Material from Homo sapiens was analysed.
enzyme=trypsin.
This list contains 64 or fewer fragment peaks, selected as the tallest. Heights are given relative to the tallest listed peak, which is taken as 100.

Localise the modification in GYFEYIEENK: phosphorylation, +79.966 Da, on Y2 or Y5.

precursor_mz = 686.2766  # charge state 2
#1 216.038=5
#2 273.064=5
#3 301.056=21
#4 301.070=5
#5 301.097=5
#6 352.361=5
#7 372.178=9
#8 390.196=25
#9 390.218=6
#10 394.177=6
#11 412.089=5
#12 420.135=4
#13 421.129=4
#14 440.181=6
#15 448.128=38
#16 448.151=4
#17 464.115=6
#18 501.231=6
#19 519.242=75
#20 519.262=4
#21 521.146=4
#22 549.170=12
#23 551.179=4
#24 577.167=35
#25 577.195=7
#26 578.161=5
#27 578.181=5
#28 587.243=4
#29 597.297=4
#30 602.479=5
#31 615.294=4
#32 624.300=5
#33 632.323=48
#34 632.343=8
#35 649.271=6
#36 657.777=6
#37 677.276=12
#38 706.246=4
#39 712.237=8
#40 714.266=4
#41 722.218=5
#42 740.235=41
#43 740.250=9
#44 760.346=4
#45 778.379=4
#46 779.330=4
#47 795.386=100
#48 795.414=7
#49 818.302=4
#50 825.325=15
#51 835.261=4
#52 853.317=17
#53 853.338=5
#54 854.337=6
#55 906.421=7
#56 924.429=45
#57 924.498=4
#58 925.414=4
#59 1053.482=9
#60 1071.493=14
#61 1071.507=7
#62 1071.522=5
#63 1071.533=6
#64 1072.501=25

It sits on Y2: GY[+79.9663]FEYIEENK. Y2, not Y5, is consistent with b3 at 448.128, y6 at 795.386 and y7 at 924.429.

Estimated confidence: firm, 99%
Peak identities: 273.064 is a2, 301.056 is b2, 372.178 is internal IEE, 390.196 is y3, 420.135 is a3, 440.181 is internal FEY, 448.128 is b3, 501.231 is y4-H2O, 519.242 is y4, 549.170 is a4, 577.167 is b4, 615.294 is y5-NH3, 632.323 is y5, 657.777 is y9²⁺, 677.276 is precursor-H2O²⁺, 712.237 is a5, 722.218 is b5-H2O, 740.235 is b5, 795.386 is y6, 825.325 is a6, 853.317 is b6, 906.421 is y7-H2O, 924.429 is y7, 1053.482 is y8-H2O, 1071.493 is y8